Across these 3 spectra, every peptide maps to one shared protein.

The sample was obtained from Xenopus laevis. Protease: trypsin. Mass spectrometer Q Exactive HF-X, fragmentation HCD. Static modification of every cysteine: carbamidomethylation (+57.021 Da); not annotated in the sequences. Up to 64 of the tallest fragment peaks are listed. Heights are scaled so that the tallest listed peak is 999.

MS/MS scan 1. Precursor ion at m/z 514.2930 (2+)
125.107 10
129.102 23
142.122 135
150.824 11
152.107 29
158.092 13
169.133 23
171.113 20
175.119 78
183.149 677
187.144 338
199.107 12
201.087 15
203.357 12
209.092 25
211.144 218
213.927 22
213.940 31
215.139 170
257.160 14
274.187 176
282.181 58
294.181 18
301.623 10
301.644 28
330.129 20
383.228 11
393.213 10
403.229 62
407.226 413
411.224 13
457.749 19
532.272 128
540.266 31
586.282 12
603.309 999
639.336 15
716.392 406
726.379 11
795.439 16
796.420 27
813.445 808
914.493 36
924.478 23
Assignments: 158.092 = y1-NH3, 171.113 = int. TP-CO, 175.119 = y1, 183.149 = int. PI-CO, 187.144 = a2, 199.107 = int. TP, 201.087 = int. AE, 211.144 = int. PI, 215.139 = b2, 257.160 = y2-NH3, 274.187 = y2, 282.181 = int. PIA, 294.181 = b3-H2O, 330.129 = int. AEE, 383.228 = int. TPIA, 403.229 = y3, 407.226 = y7++, 411.224 = int. PIAE, 457.749 = y8++, 532.272 = y4, 540.266 = int. PIAEE, 586.282 = y5-NH3, 603.309 = y5, 639.336 = int. PIAEEV, 716.392 = y6, 795.439 = y7-H2O, 796.420 = y7-NH3, 813.445 = y7, 914.493 = y8
Proposed peptide: ITPIAEEVR
Match confidence: 0.99

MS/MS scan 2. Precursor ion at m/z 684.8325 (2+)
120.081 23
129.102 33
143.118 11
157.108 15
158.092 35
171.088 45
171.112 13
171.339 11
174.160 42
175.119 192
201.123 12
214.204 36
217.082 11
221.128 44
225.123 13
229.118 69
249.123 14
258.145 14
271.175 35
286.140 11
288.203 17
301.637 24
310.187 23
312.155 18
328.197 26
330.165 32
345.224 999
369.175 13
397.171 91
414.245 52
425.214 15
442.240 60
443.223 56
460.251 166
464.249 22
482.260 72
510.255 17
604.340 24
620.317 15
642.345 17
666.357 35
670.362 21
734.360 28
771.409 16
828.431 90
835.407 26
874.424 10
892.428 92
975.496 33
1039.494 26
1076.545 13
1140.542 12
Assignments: 120.081 = imm F, 157.108 = y1-H2O, 158.092 = y1-NH3, 175.119 = y1, 201.123 = a2, 229.118 = b2, 271.175 = y2-NH3, 288.203 = y2, 312.155 = b3-H2O, 330.165 = b3, 620.317 = y5, 670.362 = y6-CH4SO, 734.360 = y6, 771.409 = y7-CH4SO, 828.431 = y8-CH4SO, 835.407 = y7, 874.424 = y8-H2O, 892.428 = y8, 975.496 = y9-CH4SO, 1039.494 = y9, 1076.545 = y10-CH4SO, 1140.542 = y10
Proposed peptide: LDTFGTNAM[Oxidation]NLR
Match confidence: 0.99

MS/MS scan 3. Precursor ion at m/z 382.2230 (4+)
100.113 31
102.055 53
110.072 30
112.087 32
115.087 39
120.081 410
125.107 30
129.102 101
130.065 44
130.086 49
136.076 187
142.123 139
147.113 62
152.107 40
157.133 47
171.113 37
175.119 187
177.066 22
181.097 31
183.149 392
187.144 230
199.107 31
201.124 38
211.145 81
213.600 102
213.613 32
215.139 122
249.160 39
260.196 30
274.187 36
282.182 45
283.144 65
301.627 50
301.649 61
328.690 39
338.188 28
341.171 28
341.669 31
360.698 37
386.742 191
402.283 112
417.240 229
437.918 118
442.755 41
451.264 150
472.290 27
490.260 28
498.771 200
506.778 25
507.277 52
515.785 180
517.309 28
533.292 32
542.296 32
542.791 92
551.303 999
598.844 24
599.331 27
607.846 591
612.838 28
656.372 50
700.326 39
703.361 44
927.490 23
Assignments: 102.055 = imm E, 112.087 = imm R-NH3, 171.113 = int. TP-CO, 175.119 = y1, 181.097 = int. TP-H2O, 183.149 = int. PI-CO, 187.144 = a2, 199.107 = int. TP, 211.145 = int. PI, 215.139 = b2, 274.187 = y2, 282.182 = int. PIA, 328.690 = y11++++, 386.742 = y6++, 402.283 = y3, 437.918 = y11+++, 442.755 = y7-NH3++, 451.264 = y7++, 506.778 = y8-H2O++, 507.277 = y8-NH3++, 515.785 = y8++, 517.309 = y4, 542.296 = y9-H2O++, 542.791 = y9-NH3++, 551.303 = y9++, 598.844 = y10-H2O++, 599.331 = y10-NH3++, 607.846 = y10++, 656.372 = y11++
Proposed peptide: ITPIAEEVRDKVR
Match confidence: 0.99

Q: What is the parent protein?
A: Apolipoprotein A-I precursor (apoa1.S, Q7SZA1).

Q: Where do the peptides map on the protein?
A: LDTFGTNAMNLR (73-84), ITPIAEEVR (157-165), ITPIAEEVRDKVR (157-169).

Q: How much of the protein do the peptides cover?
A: Residues covered: 25; residues in the protein: 260; coverage: 10%.